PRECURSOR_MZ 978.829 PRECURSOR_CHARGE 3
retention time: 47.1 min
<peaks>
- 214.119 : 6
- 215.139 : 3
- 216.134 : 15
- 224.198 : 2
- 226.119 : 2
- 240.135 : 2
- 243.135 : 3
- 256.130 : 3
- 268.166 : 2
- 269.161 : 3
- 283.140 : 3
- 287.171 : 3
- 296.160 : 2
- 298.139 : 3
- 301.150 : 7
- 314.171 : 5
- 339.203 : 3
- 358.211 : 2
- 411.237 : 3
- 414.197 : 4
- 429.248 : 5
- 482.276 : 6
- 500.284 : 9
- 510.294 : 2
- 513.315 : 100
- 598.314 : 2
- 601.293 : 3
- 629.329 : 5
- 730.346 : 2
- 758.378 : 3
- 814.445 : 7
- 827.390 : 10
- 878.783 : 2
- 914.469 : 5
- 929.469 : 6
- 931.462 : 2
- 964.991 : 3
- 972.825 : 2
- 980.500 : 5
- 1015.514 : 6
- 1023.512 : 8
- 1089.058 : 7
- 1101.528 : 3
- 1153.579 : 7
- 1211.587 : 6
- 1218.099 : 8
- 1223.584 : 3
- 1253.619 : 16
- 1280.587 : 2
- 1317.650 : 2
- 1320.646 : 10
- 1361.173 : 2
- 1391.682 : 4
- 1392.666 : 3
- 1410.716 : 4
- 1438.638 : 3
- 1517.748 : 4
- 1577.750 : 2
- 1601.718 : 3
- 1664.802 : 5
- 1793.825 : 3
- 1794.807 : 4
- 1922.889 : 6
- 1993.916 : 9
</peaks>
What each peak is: 513.315 [y5] | 814.445 [y8] | 929.469 [y9] | 1101.528 [y11] | 1410.716 [y14] | 914.469 [y18^2+] | 964.991 [y19^2+] | 1015.514 [y20^2+] | 1089.058 [y21^2+] | 1153.579 [y22^2+] | 1218.099 [y23^2+] | 1253.619 [y24^2+] | 1317.650 [y25^2+] | 1361.173 [y26^2+] | 931.462 [y27^3+] | 214.119 [b3] | 301.150 [b4] | 429.248 [b5] | 500.284 [b6] | 629.329 [b7] | 758.378 [b8] | 1211.587 [b24^2+] | 283.140 [b4-H2O] | 411.237 [b5-H2O] | 482.276 [b6-H2O] | 972.825 [precursor-H2O^3+] | 216.134 [SK internal] | 240.135 [PAA internal] | 269.161 [ASK-H2O internal] | 287.171 [ASK internal] | 339.203 [PAAV internal] | 358.211 [AASK internal]
Candidates, best first:
#1 AAASKAEEFTTGGFRPVIGDDSVDPAAVR	99%
Formula: C127H200N36O44 | Explained intensity: 68% | Bond coverage: 15 of 28 | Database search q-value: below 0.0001 | Observed mass: 2933.465 Da | Order not shown by the fragments: G12-R15, P16-I18, G19-D20, S22-D24, P25-R29

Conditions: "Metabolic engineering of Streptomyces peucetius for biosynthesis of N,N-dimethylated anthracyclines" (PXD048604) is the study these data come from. Derived from Streptomyces peucetius subsp. caesius. Protease: trypsin. Acquisition: HCD on Q Exactive HF.